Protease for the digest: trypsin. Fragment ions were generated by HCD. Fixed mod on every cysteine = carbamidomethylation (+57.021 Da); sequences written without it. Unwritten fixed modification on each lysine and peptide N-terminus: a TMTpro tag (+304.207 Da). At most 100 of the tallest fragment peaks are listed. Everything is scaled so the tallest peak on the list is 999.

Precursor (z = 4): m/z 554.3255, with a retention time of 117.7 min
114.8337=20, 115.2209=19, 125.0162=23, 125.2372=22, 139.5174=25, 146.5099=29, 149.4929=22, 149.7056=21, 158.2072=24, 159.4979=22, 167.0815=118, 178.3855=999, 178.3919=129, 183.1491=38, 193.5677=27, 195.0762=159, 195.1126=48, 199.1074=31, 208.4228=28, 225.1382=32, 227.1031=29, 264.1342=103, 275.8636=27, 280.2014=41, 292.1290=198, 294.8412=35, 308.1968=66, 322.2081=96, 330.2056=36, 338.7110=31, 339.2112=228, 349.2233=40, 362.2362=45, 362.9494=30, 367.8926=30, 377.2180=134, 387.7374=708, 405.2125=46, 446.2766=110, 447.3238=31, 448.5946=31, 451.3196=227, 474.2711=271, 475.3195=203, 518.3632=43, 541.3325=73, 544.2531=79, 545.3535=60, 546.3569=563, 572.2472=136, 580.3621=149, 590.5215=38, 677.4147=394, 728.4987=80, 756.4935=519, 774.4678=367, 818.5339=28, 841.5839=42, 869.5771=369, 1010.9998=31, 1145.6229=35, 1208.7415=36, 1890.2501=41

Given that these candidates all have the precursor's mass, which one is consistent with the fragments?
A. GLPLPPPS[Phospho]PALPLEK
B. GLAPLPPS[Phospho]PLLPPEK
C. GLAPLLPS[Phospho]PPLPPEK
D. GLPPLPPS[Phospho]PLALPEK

C

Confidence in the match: 0.99
Assignments: 451.3196 (y(1)), 580.3621 (y(2)), 677.4147 (y(3)), 339.2112 (y(3)^2), 774.4678 (y(4)), 387.7374 (y(4)^2), 541.3325 (y(7)^2), 362.2362 (b(1)), 475.3195 (b(2)), 546.3569 (b(3)), 756.4935 (b(5)), 869.5771 (b(6)), 330.2056 (y(3)-18^2), 447.3238 (a(2)), 518.3632 (a(3)), 728.4987 (a(5)), 841.5839 (a(6)), 195.1126 (internal PP), 199.1074 (internal PE-28), 227.1031 (internal PE), 308.1968 (internal PPL), 572.2472 (internal PS[Phospho]PPL)